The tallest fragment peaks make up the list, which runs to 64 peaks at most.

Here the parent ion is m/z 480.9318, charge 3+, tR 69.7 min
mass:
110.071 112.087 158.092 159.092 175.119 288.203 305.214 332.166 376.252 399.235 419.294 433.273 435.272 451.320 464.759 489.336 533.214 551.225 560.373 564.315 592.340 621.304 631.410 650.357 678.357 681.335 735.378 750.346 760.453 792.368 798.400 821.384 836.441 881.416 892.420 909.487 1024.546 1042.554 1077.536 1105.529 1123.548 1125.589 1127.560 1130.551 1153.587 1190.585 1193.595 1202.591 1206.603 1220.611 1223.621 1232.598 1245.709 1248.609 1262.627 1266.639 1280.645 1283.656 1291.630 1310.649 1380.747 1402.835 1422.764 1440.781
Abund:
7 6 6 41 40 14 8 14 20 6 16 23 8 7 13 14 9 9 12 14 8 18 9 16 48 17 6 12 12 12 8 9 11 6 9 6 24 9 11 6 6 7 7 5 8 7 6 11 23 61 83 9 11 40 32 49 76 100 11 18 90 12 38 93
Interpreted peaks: imm. R-NH3 = 112.09, y1-NH3 = 158.09, y1 = 175.12, y2 = 288.20, whole tag = 305.21, b1 = 376.25, y3-NH3 = 399.24, b2 = 489.34, b3 = 560.37, b4 = 631.41, y6-H2O = 792.37, b5 = 798.40, y7 = 881.42, a8 = 1125.59, b8 = 1153.59, p = 1440.78
Putative peptide: [TMTpro]-ALAAELNQLR, carrying a calcium ion in place of two protons (+37.947 Da) at an undetermined site, uncertain, 40%; or something else, uncertain, 60%
Observed mass: 1439.774 Da

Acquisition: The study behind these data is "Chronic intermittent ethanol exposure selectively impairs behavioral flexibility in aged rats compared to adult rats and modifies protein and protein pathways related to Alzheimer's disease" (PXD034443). Organism: Rattus norvegicus. Sample details: material: hippocampus; time: aged (70 weeks old at start); tmt mix: ethanol gavage and water gavage rats; fraction: 4. Protein cleavage by trypsin. MS instrument: Q Exactive HF.